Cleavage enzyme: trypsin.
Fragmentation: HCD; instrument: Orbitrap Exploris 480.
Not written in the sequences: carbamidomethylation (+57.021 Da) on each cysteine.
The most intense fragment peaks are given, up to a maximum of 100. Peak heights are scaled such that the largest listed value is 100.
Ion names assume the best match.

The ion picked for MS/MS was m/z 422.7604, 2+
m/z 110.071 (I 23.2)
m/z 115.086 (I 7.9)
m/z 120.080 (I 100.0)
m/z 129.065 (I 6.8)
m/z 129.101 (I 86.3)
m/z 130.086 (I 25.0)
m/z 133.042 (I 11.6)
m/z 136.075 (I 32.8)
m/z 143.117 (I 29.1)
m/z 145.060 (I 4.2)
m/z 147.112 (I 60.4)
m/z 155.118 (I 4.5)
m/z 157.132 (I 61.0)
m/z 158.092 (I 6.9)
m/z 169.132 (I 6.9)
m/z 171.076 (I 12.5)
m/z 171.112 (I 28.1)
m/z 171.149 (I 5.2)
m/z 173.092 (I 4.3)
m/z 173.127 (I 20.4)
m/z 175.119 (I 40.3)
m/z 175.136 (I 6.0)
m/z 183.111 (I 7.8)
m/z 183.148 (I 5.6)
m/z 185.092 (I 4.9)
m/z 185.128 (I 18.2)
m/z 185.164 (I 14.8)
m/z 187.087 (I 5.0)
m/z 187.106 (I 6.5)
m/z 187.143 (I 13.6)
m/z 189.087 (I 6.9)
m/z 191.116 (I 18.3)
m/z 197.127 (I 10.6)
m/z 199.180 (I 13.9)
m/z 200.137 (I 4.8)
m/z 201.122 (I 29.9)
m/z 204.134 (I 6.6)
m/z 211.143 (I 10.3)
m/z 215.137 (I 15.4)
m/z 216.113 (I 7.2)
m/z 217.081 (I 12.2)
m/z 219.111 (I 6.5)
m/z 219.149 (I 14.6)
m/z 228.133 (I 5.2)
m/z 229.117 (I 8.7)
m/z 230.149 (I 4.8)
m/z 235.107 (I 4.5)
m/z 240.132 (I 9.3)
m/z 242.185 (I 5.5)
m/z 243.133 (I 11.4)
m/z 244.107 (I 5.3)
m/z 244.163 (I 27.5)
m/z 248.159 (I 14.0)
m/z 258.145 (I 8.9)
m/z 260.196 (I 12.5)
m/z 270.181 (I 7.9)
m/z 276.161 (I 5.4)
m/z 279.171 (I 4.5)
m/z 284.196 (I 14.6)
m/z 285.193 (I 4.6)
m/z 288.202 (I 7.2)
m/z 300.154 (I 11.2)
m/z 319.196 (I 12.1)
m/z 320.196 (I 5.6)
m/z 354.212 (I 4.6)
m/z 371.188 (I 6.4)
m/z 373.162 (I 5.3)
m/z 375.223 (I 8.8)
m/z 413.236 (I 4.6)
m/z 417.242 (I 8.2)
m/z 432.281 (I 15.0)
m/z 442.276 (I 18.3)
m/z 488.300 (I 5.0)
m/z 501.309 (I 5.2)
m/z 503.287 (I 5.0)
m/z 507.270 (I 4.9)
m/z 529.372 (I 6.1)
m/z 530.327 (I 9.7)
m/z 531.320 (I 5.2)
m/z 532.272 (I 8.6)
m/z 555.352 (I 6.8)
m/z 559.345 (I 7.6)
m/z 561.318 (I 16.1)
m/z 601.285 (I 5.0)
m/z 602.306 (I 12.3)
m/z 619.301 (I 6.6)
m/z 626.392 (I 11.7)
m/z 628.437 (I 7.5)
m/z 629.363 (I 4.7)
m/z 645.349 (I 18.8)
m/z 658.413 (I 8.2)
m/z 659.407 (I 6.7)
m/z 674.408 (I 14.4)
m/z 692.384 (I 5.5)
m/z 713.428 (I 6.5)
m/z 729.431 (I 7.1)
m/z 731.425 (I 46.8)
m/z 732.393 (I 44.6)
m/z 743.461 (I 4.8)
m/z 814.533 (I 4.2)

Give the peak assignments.
147.112,y1
248.159,y2
319.196,y3
432.281,y4
561.318,y5
674.408,y6
731.425,y7
171.112,b2
284.196,b3
413.236,b4
129.101,y1-H2O
130.086,y1-NH3
230.149,y2-H2O
143.117,a2
300.154,internal GLE

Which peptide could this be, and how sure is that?
LGLELATK
Probability: 0.99
Also possible: n/a